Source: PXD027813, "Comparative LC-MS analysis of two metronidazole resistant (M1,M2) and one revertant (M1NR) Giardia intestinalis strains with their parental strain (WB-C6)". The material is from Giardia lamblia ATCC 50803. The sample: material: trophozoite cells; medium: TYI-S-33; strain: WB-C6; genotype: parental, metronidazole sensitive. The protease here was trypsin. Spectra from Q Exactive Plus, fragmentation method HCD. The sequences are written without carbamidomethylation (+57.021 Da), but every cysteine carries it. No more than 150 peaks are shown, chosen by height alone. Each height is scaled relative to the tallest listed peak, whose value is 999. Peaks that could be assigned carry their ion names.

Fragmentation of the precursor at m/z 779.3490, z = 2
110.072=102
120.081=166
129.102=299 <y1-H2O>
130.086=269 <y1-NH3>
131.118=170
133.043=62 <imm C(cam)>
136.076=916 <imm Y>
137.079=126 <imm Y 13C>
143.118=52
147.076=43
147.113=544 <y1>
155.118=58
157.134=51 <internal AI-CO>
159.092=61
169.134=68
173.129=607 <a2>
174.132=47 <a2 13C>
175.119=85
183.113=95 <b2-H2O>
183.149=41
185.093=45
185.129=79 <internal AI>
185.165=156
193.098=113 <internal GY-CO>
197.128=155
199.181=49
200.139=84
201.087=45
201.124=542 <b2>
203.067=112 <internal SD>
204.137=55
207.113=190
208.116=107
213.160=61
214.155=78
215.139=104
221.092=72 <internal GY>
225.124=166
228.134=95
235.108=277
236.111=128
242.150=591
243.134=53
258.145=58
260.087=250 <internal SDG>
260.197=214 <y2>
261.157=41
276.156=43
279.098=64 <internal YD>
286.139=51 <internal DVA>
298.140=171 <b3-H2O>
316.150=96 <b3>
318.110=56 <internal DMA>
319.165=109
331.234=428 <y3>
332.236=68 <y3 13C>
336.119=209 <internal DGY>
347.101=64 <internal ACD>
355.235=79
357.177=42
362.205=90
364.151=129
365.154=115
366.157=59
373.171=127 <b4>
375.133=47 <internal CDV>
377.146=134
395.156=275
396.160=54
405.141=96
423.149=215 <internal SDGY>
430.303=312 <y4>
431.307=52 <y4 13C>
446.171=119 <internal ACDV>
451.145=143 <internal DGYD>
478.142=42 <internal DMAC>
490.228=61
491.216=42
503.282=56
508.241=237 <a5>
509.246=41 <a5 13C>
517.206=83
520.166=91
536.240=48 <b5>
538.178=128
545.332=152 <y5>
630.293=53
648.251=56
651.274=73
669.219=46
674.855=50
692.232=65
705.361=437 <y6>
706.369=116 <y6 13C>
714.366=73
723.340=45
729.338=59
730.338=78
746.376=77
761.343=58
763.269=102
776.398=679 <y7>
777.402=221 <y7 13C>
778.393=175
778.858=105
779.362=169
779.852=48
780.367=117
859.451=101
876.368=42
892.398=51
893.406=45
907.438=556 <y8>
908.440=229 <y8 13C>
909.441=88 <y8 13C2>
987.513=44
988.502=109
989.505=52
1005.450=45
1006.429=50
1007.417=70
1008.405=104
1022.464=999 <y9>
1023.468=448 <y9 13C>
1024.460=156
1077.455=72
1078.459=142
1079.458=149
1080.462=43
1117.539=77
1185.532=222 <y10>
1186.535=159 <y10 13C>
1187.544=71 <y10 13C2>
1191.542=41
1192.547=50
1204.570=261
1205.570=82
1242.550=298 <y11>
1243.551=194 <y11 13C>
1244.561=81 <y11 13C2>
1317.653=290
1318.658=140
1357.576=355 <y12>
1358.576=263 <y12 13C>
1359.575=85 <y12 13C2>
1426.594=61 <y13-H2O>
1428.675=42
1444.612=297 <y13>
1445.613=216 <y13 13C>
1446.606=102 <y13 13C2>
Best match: ISDGYDMACDVAIK
How sure: high
Molecular formula: C65H104N16O24S2 | Mass error: -1.0 ppm | Backbone bonds with an ion: 13 of 13 | Protein match: T-complex protein 1 subunit epsilon (GL50803_0011992, E2RTV1) | Residues: 139-152 | Species: Giardia intestinalis | Observed mass: 1556.683 Da | Residues the ladder does not order: none